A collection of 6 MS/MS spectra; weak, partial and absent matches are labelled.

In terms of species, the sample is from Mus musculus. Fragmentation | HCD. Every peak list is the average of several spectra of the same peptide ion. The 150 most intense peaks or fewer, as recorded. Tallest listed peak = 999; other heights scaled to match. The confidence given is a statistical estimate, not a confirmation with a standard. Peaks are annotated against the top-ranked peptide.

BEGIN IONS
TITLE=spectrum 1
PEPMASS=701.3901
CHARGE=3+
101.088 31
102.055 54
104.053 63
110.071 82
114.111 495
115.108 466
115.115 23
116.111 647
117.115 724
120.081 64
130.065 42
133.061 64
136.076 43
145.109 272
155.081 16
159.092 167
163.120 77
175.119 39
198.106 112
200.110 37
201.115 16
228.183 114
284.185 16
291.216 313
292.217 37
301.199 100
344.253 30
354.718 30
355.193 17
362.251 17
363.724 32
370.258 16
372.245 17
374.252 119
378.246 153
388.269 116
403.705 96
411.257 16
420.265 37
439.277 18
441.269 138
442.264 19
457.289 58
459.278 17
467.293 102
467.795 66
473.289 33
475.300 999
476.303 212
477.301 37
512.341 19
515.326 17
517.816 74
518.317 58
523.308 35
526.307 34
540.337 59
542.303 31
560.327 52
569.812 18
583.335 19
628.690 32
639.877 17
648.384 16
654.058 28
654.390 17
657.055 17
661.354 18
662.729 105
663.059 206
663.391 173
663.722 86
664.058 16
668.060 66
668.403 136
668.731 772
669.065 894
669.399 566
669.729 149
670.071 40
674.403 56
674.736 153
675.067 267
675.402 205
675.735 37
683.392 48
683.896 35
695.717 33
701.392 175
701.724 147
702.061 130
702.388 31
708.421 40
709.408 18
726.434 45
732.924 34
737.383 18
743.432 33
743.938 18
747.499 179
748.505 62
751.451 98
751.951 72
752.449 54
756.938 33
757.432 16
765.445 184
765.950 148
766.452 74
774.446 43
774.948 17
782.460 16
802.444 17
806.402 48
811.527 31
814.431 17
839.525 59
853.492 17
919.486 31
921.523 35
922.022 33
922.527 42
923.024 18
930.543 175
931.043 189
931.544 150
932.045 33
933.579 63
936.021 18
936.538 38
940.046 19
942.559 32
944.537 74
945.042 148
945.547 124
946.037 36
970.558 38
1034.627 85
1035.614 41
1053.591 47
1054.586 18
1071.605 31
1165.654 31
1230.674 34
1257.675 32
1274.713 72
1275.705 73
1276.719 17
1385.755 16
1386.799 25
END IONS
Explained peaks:
ion	m/z
y1 +K[+144.1021]	291.22
y2 +S	378.25
y3 +P	475.30
y4 +K[+144.1021]	747.50
y4++	374.25
y5 +W	933.58
y5++	467.29
y6 +T	1034.63
y6++	517.82
y7 +M	1165.65
y7++	583.34
y8++ +L	639.88
y9++ +S	683.39
y10++ +V	732.92
y11++ +V	782.46
b2 +[+144.1021]-RA	372.25
b5 +S[+79.9663]VV	737.38
b11++	814.43
y3-H2O	457.29
b3-H3PO4	441.27
b4-H3PO4	540.34
b6-H3PO4	726.43
b6-H2O	806.40
b6-H3PO4++	363.72
b6-H2O++	403.71
b7-H3PO4	839.53
b7-H2O	919.49
b7-H3PO4++	420.27
b8-H3PO4	970.56
b9-H3PO4	1071.61
b10-H3PO4	1257.68
b11-H3PO4++	765.45
a2	344.25
parent-H3PO4+++	668.73
parent-NH3+++	695.72
parent+++	701.39
internal-K[+144.1021]P	370.26
internal-WK[+144.1021]	459.28
internal-TWK[+144.1021]	560.33
immonium M	104.05
immonium W	159.09
cleaved tag	145.11
reporter ion	114.11
reporter ion	115.11
reporter ion	115.12
reporter ion	116.11
reporter ion	117.12
y1 M+1	292.22
b3-H3PO4 M+1	442.26
y5++ M+1	467.80
y3 M+1	476.30
y3 M+2	477.30
y6++ M+1	518.32
parent-H3PO4+++ M+1	669.07
parent-H3PO4+++ M+2	669.40
parent-H3PO4+++ M+3	669.73
y9++ M+1	683.90
parent+++ M+1	701.72
parent+++ M+2	702.06
parent+++ M+3	702.39
y4 M+1	748.51
b11-H3PO4++ M+1	765.95
b11-H3PO4++ M+2	766.45
y6 M+1	1035.61
Peptide candidates:
1. [+144.1021]-RAS[+79.9663]VVSLMTWK[+144.1021]PSK[+144.1021] [very likely]
Chemical formula: C83[13C]9H157N23[15N]3O25PS
Theoretical neutral mass: 2101.1485 Da
Backbone bonds with an ion: 12 of 13
Protein: Protein EVI2B (Evi2b, Q8VD58)
Protein's organism: Mus musculus

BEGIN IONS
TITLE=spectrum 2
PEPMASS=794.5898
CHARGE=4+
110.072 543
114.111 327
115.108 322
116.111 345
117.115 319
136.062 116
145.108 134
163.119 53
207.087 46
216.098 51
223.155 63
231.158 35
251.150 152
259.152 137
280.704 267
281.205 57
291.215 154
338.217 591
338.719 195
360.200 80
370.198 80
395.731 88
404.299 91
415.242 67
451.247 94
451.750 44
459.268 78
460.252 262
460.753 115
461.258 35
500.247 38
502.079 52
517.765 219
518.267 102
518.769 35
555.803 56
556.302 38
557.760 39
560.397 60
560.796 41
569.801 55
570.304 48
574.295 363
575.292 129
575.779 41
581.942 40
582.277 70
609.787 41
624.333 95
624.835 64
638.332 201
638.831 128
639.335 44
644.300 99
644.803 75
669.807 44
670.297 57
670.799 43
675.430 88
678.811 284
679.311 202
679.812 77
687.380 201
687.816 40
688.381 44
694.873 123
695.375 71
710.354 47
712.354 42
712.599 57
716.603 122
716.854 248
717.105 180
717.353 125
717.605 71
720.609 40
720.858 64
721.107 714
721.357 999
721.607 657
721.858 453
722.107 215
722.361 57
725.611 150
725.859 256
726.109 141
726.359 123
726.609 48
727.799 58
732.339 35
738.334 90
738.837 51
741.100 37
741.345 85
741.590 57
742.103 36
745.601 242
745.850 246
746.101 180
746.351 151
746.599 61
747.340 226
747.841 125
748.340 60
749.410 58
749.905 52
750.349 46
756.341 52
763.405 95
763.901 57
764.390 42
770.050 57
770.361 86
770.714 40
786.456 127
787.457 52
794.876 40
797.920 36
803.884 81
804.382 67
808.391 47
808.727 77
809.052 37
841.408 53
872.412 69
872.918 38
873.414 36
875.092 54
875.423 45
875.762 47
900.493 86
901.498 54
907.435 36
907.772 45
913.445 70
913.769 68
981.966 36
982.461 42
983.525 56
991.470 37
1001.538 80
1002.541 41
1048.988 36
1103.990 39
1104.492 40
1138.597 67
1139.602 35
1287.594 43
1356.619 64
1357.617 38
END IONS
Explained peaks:
ion	m/z
y1 +K[+144.1021]	291.22
y2 +L	404.30
y3 +R	560.40
y3++	280.70
y4 +D	675.43
y4++	338.22
y5++ +D	395.73
y6++ +E	460.25
y7++ +D	517.77
y15+++	725.61
b1 +[+144.1021]-N	259.15
b2 +T	360.20
b3 +V	459.27
b4 +D	574.30
b5 +L	687.38
b7 +VN	900.49
b8 +T	1001.54
b9 +H	1138.60
b9++	569.80
b10++ +H	638.33
b11++ +L	694.87
b12++ +H	763.41
y6-H2O++	451.25
y9-H3PO4++	609.79
b8-H2O	983.53
b9-H2O++	560.80
b13-H3PO4++	797.92
a1	231.16
internal-DDRL	500.25
immonium H	110.07
cleaved tag	145.11
reporter ion	114.11
reporter ion	115.11
reporter ion	116.11
reporter ion	117.12
y3++ M+1	281.21
y4++ M+1	338.72
y6-H2O++ M+1	451.75
y6++ M+1	460.75
y6++ M+2	461.26
y7++ M+1	518.27
y7++ M+2	518.77
b9++ M+1	570.30
b4 M+1	575.29
b10++ M+1	638.83
b10++ M+2	639.34
b5 M+1	688.38
b11++ M+1	695.38
b12++ M+1	763.90
b12++ M+2	764.39
b7 M+1	901.50
b8 M+1	1002.54
b9 M+1	1139.60
Peptide candidates:
1. [+144.1021]-NTVDLVNTHHLHS[+79.9663]S[+79.9663]S[+79.9663]DDEDDRLK[+144.1021] [near certain]
Chemical formula: C116[13C]6H198N37[15N]2O54P3
Theoretical neutral mass: 3174.3301 Da
Backbone bonds with an ion: 18 of 22
Protein: Serine/threonine-protein phosphatase 6 regulatory subunit 1 (Ppp6r1, Q7TSI3)
Protein's organism: Mus musculus

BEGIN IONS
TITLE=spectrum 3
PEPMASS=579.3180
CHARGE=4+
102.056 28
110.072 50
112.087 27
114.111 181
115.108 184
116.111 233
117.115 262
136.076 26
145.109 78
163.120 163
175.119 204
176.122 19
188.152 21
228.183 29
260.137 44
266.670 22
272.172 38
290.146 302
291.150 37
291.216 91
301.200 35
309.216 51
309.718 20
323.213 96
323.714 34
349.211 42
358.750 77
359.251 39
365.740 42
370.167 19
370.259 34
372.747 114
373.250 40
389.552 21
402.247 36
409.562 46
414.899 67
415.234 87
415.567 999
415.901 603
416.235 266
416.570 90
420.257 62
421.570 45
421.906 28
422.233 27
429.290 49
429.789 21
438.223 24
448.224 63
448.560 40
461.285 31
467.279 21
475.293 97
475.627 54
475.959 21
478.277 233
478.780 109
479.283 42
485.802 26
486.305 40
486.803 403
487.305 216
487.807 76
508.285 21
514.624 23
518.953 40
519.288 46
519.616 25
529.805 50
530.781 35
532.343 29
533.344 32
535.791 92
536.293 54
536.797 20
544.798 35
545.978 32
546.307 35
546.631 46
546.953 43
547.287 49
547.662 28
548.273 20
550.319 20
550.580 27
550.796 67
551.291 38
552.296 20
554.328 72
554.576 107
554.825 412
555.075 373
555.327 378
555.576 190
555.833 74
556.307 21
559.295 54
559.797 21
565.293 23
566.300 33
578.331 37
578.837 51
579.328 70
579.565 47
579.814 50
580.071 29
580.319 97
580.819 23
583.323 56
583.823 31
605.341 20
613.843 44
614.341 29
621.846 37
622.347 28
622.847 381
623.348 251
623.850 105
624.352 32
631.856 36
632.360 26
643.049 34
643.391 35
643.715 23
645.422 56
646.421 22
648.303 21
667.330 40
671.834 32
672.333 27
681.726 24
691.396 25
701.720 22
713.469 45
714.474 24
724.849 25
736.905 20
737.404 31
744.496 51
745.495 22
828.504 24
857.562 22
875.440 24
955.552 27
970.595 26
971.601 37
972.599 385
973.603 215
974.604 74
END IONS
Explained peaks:
ion	m/z
y1 +R	175.12
y2 +D	290.15
y8++	671.83
y8+++	448.22
b1 +[+144.1021]-D	260.14
b2++ +K[+144.1021]	266.67
b3 +L	645.42
b3++	323.21
b4++ +V	372.75
b5 +L	857.56
b5++	429.29
b6 +D	972.60
b6++	486.80
b11++	955.55
y6-H3PO4	875.44
y6-H3PO4++	438.22
y8-H3PO4++	622.85
y10-H3PO4++	736.91
parent-H3PO4++++	554.83
immonium E	102.06
immonium R-NH3	112.09
cleaved tag	145.11
reporter ion	114.11
reporter ion	115.11
reporter ion	116.11
reporter ion	117.12
y1 M+1	176.12
y2 M+1	291.15
b3++ M+1	323.71
b4++ M+1	373.25
b5++ M+1	429.79
y8+++ M+1	448.56
b6++ M+1	487.31
b6++ M+2	487.81
parent-H3PO4++++ M+1	555.08
parent-H3PO4++++ M+2	555.33
parent-H3PO4++++ M+3	555.58
y8-H3PO4++ M+1	623.35
y8-H3PO4++ M+2	623.85
y8-H3PO4++ M+3	624.35
b3 M+1	646.42
y8++ M+1	672.33
y10-H3PO4++ M+1	737.40
b6 M+1	973.60
b6 M+2	974.60
Peptide candidates:
1. [+144.1021]-DK[+144.1021]LVLDPK[+144.1021]S[+79.9663]K[+144.1021]EDDR [near certain]
Chemical formula: C86[13C]12H169N24[15N]4O33P
Theoretical neutral mass: 2313.2428 Da
Backbone bonds with an ion: 9 of 13
Protein: Osteopontin (Spp1, P10923)
Protein's organism: Mus musculus

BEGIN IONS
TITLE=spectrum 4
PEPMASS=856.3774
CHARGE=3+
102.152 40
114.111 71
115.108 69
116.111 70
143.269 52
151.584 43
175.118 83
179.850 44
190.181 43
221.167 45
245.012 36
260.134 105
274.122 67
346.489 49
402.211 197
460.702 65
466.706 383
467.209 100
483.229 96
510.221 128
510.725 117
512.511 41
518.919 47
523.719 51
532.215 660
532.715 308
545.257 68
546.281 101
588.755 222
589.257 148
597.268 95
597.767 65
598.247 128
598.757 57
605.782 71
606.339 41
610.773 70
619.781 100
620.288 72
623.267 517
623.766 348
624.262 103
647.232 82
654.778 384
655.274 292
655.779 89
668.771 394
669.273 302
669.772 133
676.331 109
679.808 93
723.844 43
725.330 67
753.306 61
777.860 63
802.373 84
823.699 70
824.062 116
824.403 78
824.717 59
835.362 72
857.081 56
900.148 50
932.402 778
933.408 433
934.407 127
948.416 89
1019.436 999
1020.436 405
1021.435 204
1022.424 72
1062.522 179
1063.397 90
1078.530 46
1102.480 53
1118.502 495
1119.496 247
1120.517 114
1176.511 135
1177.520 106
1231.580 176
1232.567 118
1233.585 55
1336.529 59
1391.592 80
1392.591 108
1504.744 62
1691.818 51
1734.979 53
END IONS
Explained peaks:
ion	m/z
y1 +R	175.12
y4 +FSH	546.28
y6 +C[+57.0215]E	835.36
y7 +P	932.40
y7++	466.71
y8 +S	1019.44
y8++	510.22
y9 +V	1118.50
y10 +L	1231.58
y11 +C[+57.0215]	1391.59
y12 +L	1504.74
b7	948.42
b8 +D	1063.40
b8++	532.22
b9 +L	1176.51
b9++	588.76
b10 +C[+57.0215]	1336.53
b10++	668.77
b11++ +L	725.33
b3-H3PO4	402.21
b8-H3PO4++	483.23
b9-H3PO4	1078.53
b10-H3PO4++	619.78
b11-H3PO4++	676.33
parent-H3PO4+++	823.70
internal-LC[+57.0215]	274.12
reporter ion	114.11
reporter ion	115.11
reporter ion	116.11
y7++ M+1	467.21
y8++ M+1	510.73
b8++ M+1	532.72
b9++ M+1	589.26
b10-H3PO4++ M+1	620.29
b10++ M+1	669.27
b10++ M+2	669.77
y7 M+1	933.41
y7 M+2	934.41
y8 M+1	1020.44
y8 M+2	1021.44
y8 M+3	1022.42
y9 M+1	1119.50
y9 M+2	1120.52
b9 M+1	1177.52
y10 M+1	1232.57
y10 M+2	1233.59
y11 M+1	1392.59
Peptide candidates:
1. [+144.1021]-STS[+79.9663]PHDVDLC[+57.0215]LVSPC[+57.0215]EFSHR [toss-up]
2. [+144.1021]-S[+79.9663]TSPHDVDLC[+57.0215]LVSPC[+57.0215]EFSHR [long shot]
3. [+144.1021]-ST[+79.9663]SPHDVDLC[+57.0215]LVSPC[+57.0215]EFSHR [long shot]
Protein: Microtubule-associated protein 1S (Map1s, Q8C052)
Protein's organism: Mus musculus

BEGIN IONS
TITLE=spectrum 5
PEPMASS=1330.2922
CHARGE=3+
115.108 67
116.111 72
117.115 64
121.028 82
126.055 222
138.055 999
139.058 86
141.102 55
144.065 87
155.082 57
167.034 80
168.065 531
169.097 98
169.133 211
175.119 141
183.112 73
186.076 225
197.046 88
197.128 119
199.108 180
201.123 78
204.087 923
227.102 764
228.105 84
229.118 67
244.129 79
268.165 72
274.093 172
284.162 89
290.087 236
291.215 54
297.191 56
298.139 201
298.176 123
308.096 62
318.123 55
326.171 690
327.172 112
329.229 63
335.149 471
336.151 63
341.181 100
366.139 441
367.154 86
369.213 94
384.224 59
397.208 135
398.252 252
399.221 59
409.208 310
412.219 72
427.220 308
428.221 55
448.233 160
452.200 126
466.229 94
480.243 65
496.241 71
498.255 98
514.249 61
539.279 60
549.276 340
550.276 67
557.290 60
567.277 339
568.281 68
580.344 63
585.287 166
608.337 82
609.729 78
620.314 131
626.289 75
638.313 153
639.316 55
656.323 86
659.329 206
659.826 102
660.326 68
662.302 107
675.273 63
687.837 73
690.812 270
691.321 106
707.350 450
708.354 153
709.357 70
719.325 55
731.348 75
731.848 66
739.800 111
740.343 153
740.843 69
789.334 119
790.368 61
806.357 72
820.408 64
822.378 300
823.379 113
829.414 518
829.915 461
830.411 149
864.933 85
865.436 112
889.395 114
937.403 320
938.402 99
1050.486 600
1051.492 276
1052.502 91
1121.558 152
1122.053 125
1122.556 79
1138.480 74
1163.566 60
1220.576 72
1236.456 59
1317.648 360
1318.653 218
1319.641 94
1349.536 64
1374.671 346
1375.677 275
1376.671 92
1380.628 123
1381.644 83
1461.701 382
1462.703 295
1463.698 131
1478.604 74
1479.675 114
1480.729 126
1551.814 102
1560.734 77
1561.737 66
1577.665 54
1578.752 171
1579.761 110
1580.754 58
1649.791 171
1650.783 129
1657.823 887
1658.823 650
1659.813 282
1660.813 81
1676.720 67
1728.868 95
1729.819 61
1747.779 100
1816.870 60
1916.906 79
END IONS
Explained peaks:
ion	m/z
y1 +R	175.12
y2 +C[+57.0215]	335.15
y3 +I	448.23
y4 +T	549.28
y5 +A	620.31
y6 +S	707.35
y7 +D	822.38
y8 +D	937.40
y9 +L	1050.49
y10 +I	1163.57
y11 +G	1220.58
y12 +P	1317.65
y12++	659.33
y13 +G	1374.67
y13++	687.84
y14 +S	1461.70
y14++	731.35
y15 +V	1560.73
y16 +P	1657.82
y16++	829.41
y17 +A	1728.87
y17++	864.93
y19 +TS	1916.91
y22++ +PEV	1121.56
b2 +[+144.1021]-LA	329.23
b11	1236.46
b12 +L	1349.54
b13 +E	1478.60
b14 +V	1577.67
b15 +V	1676.72
b16 +A	1747.78
y2-NH3	318.12
y16-H2O++	820.41
b3-H3PO4	398.25
b5-H3PO4	662.30
b6-H3PO4	719.33
b7-H3PO4	806.36
b11-H3PO4	1138.48
b13-H3PO4	1380.63
b14-H3PO4	1479.68
b15-H3PO4	1578.75
b16-H3PO4	1649.79
internal-AP-CO	141.10
internal-GP	155.08
internal-AP	169.10
internal-PV-CO	169.13
internal-VT-H2O	183.11
internal-PV	197.13
internal-PE-CO	199.11
internal-VT	201.12
internal-PE	227.10
internal-EV	229.12
internal-VSG	244.13
internal-VAP	268.17
internal-PVS	284.16
internal-APE	298.14
internal-PEV	326.17
internal-PVSG	341.18
internal-VAPE	397.21
internal-GLEV	399.22
internal-PEVT	427.22
internal-PEVTS	514.25
internal-PEVTSA	585.29
reporter ion	115.11
reporter ion	116.11
reporter ion	117.12
internal-PE M+1	228.11
internal-PEV M+1	327.17
y2 M+1	336.15
internal-PEVT M+1	428.22
y4 M+1	550.28
y12++ M+1	659.83
y12++ M+2	660.33
y6 M+1	708.35
y6 M+2	709.36
y14++ M+1	731.85
y7 M+1	823.38
y16++ M+1	829.92
y16++ M+2	830.41
y17++ M+1	865.44
y8 M+1	938.40
y9 M+1	1051.49
y9 M+2	1052.50
y22++ M+1	1122.05
y22++ M+2	1122.56
y12 M+1	1318.65
y12 M+2	1319.64
y13 M+1	1375.68
y13 M+2	1376.67
b13-H3PO4 M+1	1381.64
y14 M+1	1462.70
y14 M+2	1463.70
y15 M+1	1561.74
b15-H3PO4 M+1	1579.76
b15-H3PO4 M+2	1580.75
b16-H3PO4 M+1	1650.78
y16 M+1	1658.82
y16 M+2	1659.81
y16 M+3	1660.81
Peptide candidates:
1. [+144.1021]-LAS[+79.9663]PS[+79.9663]GSTSSGLEVVAPEVTSAPVSGPGILDDSATIC[+57.0215]R [toss-up]
2. [+144.1021]-LAS[+79.9663]PSGS[+79.9663]TSSGLEVVAPEVTSAPVSGPGILDDSATIC[+57.0215]R [long shot]
3. [+144.1021]-LAS[+79.9663]PSGSTS[+79.9663]SGLEVVAPEVTSAPVSGPGILDDSATIC[+57.0215]R [long shot]
4. [+144.1021]-LAS[+79.9663]PSGSTSS[+79.9663]GLEVVAPEVTSAPVSGPGILDDSATIC[+57.0215]R [long shot]
Protein: Transcription intermediary factor 1-beta (Trim28, Q62318)
Protein's organism: Mus musculus

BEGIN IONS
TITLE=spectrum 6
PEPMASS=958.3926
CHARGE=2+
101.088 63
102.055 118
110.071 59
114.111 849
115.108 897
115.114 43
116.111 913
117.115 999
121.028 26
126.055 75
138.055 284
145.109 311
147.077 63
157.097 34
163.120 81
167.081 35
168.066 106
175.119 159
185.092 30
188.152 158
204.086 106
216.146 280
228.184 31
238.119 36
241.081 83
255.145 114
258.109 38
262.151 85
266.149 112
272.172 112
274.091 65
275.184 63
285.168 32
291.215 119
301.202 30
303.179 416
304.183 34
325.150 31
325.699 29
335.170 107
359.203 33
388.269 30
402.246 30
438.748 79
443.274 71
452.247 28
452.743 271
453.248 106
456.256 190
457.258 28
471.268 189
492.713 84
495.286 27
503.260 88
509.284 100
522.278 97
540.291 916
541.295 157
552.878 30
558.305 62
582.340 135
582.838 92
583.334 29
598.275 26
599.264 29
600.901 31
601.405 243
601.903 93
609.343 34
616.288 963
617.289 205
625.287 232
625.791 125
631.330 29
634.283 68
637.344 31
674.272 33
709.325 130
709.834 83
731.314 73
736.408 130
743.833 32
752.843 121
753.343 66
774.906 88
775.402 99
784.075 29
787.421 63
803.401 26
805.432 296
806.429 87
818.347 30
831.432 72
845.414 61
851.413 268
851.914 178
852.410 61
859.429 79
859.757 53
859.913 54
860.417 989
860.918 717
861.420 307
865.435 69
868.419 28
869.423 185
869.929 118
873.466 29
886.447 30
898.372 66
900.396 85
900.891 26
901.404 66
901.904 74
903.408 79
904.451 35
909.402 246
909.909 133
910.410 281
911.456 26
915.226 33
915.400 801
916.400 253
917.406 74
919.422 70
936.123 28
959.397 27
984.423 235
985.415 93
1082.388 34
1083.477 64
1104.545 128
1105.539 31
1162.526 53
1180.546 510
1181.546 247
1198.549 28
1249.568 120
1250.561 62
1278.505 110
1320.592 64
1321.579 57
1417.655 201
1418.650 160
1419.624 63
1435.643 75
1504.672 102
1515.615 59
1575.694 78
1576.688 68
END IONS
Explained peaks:
ion	m/z
y1 +R	175.12
y2 +P	272.17
y3 +S	359.20
y4 +P	456.26
y5 +C[+57.0215]	616.29
y6 +D	731.31
y7 +S	818.35
y8 +P	915.40
y9 +S[+79.9663]	1082.39
b1 +[+144.1021]-A	216.15
b2 +S	303.18
b4 +PA	471.27
y2-NH3	255.15
y5-H2O	598.28
y5-NH3	599.26
y8-NH3	898.37
y9-H3PO4	984.42
y9-H3PO4++	492.71
y11-H3PO4	1180.55
y12-H3PO4++	674.27
b2-H2O	285.17
b5-H3PO4	540.29
b6-H3PO4	637.34
b7-H3PO4	736.41
b8-H3PO4	903.41
a1	188.15
a2	275.18
a4	443.27
parent-H3PO4++	909.40
internal-SP-CO	157.10
internal-SP-H2O	167.08
internal-SP	185.09
cleaved tag	145.11
reporter ion	114.11
reporter ion	115.11
reporter ion	115.11
reporter ion	116.11
reporter ion	117.12
b2 M+1	304.18
y4 M+1	457.26
b5-H3PO4 M+1	541.30
y5 M+1	617.29
parent-H3PO4++ M+1	909.91
parent-H3PO4++ M+2	910.41
y8 M+1	916.40
y8 M+2	917.41
y9-H3PO4 M+1	985.42
y11-H3PO4 M+1	1181.55
Peptide candidates:
1. [+144.1021]-ASPAS[+79.9663]PVS[+79.9663]PSDC[+57.0215]PSPR [near certain]
Chemical formula: C70[13C]3H120N21[15N]O32P2S
Theoretical neutral mass: 1914.7706 Da
Backbone bonds with an ion: 12 of 15
Protein: SAM and SH3 domain-containing protein 1 (Sash1, P59808)
Protein's organism: Mus musculus